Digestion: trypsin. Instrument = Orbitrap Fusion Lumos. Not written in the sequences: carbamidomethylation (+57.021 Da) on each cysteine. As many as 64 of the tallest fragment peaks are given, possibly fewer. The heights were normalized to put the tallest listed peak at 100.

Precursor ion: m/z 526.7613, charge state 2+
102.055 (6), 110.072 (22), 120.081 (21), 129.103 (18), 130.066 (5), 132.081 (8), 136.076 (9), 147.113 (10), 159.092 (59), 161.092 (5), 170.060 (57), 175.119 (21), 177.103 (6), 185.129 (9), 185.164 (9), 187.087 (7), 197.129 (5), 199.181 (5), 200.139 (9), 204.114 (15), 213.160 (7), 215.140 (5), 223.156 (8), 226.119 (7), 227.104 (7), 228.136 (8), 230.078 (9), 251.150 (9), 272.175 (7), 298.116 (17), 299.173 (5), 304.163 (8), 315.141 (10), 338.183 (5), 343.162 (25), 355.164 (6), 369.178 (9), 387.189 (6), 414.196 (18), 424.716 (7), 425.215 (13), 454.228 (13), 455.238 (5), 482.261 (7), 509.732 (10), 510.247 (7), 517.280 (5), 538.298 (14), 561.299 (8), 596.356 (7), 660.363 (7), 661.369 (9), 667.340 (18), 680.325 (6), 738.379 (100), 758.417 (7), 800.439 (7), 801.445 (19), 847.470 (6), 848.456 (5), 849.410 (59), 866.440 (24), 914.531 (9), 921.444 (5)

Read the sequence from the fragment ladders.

The precursor has m/z 526.7613 and charge 2+, which gives a neutral mass of 1051.508 Da.

y series, C-terminal end first, starting from the mass of water plus a proton (19.018):
y1 175.119: +156.101 = R
y2 338.183: +163.064 = Y
y3 425.215: +87.032 = S
y4 538.298: +113.083 = L/I
y5 667.340: +129.042 = E
y6 738.379: +71.039 = A
y7 866.440: +128.061 = Q
From: last y ion; to: whole peptide (MH+); difference: 186.08 = W

The peptide WQAELSYR is the match, with a theoretical mass of 1051.509 Da. Telling L from I takes more than these masses.

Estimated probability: 99%
Fragment ions:
738.379 → y6
849.410 → y7-17
159.092 → immonium W
866.440 → y7
175.119 → y1
667.340 → y5
298.116 → b2-17
538.298 → y4
425.215 → y3
136.076 → immonium Y
424.716 → y7-18^2
102.055 → immonium E
338.183 → y2